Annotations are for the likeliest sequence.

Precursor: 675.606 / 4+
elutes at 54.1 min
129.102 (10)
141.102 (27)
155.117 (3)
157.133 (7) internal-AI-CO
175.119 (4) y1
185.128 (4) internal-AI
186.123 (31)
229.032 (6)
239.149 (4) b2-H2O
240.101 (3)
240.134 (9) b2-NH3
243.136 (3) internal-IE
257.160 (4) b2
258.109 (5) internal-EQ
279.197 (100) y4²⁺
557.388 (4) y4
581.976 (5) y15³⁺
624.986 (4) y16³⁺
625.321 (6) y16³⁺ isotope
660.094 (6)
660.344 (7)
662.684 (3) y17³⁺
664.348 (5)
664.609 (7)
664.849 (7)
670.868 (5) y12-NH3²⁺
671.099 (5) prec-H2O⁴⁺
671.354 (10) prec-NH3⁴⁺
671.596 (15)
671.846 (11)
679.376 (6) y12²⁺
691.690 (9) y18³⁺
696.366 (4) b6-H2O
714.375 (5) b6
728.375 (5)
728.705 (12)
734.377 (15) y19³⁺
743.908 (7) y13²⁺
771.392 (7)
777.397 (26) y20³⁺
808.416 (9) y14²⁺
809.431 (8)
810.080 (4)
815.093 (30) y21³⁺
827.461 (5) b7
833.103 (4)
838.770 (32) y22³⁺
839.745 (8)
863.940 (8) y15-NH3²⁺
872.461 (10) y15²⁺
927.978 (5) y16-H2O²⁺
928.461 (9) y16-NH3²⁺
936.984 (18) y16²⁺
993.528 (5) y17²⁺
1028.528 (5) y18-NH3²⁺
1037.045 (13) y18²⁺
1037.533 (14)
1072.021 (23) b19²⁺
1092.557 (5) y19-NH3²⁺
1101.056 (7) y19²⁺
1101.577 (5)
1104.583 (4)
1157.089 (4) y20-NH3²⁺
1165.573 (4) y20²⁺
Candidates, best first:
1) K[Carbamidomethyl]AIEQSIEQEEGLNRSSADLRIR (possible)
2) [Carbamidomethyl]-KAIEQSIEQEEGLNRSSADLRIR (possible)
The doubt is over which residue is modified.
Measured neutral mass: 2698.395 Da

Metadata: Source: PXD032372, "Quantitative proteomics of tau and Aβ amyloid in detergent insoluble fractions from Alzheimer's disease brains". Sample species: Homo sapiens. The sample: material: frontal cortex; clinical group: Alzheimer's disease. Digestion was done with Lys-N. Spectra from Orbitrap Eclipse, fragmentation method HCD.